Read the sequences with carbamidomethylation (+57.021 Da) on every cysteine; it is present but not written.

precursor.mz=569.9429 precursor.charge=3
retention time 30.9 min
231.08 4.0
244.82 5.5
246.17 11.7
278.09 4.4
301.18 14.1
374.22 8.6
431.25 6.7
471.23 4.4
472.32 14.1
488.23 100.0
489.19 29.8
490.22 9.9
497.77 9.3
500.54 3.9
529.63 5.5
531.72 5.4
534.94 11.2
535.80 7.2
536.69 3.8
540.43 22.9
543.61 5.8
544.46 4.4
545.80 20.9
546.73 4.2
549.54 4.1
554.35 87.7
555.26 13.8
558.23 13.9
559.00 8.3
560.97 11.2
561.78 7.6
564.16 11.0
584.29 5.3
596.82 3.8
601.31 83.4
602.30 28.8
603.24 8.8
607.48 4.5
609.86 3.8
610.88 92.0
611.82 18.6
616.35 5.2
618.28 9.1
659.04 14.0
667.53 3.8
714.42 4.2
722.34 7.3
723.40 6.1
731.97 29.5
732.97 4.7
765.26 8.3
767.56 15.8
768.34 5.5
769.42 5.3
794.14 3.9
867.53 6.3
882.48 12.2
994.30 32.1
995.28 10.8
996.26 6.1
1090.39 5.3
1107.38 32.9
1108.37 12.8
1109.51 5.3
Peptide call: YNNPEFNDLINQAR
P(correct): 99%
Competing matches: n/a
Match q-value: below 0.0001 | Neutral mass: 1706.807 Da
Annotation: y2 at 246.17, y3 at 374.22, y4 at 488.23, y5 at 601.31, y5^2+ at 301.18, y6 at 714.42, y8^2+ at 472.32, y9^2+ at 545.80, b2 at 278.09, b5 at 618.28, b6 at 765.26, b8 at 994.30, b8^2+ at 497.77, b9 at 1107.38, b9^2+ at 554.35, b12^2+ at 731.97, b13^2+ at 767.56, y5-NH3 at 584.29, b7-H2O^2+ at 431.25, y11^2+ or b11-H2O^2+ at 659.04, precursor-H2O^3+ at 564.16, y5 isotope at 602.30, b8 isotope at 995.28, b9 isotope at 1108.37

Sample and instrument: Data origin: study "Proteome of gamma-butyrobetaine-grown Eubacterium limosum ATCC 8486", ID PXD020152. The sample derives from Eubacterium limosum. The sample: strain: ATCC 8486; genome: CP019962.1; material: cells; treatment: gamma-butyrobetaine as growth substrate; dose: 50 mM; medium: defined anaerobic low salt medium. The digest was prepared with trypsin. The data come from Orbitrap Fusion. MS2 resolution: low (0.5 m/z tolerance).